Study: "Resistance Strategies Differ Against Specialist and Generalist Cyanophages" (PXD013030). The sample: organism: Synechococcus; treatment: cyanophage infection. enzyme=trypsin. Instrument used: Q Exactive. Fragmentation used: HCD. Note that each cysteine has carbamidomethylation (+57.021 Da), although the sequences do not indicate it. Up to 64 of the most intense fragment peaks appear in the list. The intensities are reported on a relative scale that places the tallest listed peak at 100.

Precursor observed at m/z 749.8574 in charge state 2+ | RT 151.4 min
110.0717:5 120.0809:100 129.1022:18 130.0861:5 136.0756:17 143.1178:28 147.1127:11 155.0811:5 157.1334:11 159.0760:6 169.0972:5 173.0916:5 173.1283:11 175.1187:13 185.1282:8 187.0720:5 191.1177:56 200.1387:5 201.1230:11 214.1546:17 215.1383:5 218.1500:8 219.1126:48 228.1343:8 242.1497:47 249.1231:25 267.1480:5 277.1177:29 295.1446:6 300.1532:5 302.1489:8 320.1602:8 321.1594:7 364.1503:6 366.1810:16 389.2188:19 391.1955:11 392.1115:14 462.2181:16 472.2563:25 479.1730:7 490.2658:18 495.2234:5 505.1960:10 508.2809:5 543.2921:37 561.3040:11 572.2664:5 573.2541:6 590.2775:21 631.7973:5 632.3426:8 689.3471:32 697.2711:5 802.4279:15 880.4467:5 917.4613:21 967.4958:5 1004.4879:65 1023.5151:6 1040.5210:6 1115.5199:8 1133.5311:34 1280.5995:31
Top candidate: AFFESDIVQDEAK
Probability: 99%
Modifications: none
Chemical formula: C67H99N15O24
Calculated mass: 1497.6987 Da
Cleavages seen: 10 of 12
Ions assigned: 120.08 is immonium F | 129.10 is y1-H2O | 130.09 is y1-NH3 | 147.11 is y1 | 191.12 is a2 | 200.14 is y2-H2O | 201.12 is y2-NH3 | 218.15 is y2 | 219.11 is b2 | 228.13 is internal VQ | 249.12 is internal FE-CO | 267.15 is internal FF-CO | 277.12 is internal FE | 295.14 is internal FF | 364.15 is internal FES | 366.18 is b3 | 462.22 is y4 | 479.17 is internal FESD | 495.22 is b4 | 572.27 is y5-H2O | 573.25 is y5-NH3 | 590.28 is y5 | 631.80 is y11-H2O^2+ | 689.35 is y6 | 802.43 is y7 | 917.46 is y8 | 1004.49 is y9 | 1115.52 is y10-H2O | 1133.53 is y10 | 1280.60 is y11